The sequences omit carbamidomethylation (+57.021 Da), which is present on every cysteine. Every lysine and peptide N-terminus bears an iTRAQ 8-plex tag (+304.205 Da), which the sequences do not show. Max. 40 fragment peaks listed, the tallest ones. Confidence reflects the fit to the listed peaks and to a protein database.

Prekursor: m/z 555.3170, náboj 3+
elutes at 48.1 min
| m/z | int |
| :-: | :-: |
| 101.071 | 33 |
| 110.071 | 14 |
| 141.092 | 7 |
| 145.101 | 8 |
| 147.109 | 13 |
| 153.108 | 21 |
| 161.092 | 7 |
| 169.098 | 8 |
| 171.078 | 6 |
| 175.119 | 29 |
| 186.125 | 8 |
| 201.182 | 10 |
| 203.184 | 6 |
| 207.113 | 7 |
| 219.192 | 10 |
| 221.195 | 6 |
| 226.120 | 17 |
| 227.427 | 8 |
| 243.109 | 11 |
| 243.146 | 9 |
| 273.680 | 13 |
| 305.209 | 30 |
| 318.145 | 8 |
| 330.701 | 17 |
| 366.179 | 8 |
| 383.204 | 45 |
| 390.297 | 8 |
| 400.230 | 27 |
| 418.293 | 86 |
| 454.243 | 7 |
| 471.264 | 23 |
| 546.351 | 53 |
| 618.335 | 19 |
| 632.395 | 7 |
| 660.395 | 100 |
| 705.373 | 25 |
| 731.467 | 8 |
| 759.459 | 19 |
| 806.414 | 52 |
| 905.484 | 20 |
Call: IQNVVTSFAPQR, firm
Modified residues: only the fixed ones; Chemical formula: C67[13C]7H122N21[15N]O21; Precursor error: -4.1 ppm; Share of listed intensity explained: 73%; Bond coverage: 10 of 11; Observed mass: 1662.929 Da
Peak labels: {"660.395": "b3+", "418.293": "b1+", "546.351": "b2+", "806.414": "y7+", "383.204": "y3-NH3+", "101.071": "Imm-Q", "175.119": "y1+", "400.230": "y3+", "705.373": "y6+", "471.264": "y4+", "905.484": "y8+", "759.459": "b4+", "618.335": "y5+", "226.120": "internal-PQ", "243.109": "internal-QN", "731.467": "a4+", "390.297": "a1+", "169.098": "internal-AP", "632.395": "a3+", "454.243": "y4-NH3+"}

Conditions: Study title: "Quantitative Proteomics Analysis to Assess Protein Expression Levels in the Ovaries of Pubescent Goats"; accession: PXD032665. In terms of species, the sample is from Capra hircus. Recorded for this sample: strain: Anhui white goat; material: ovary; itraq mix: prepubertal and pubertal ovaries. The protease used was trypsin. Recorded on Q Exactive HF.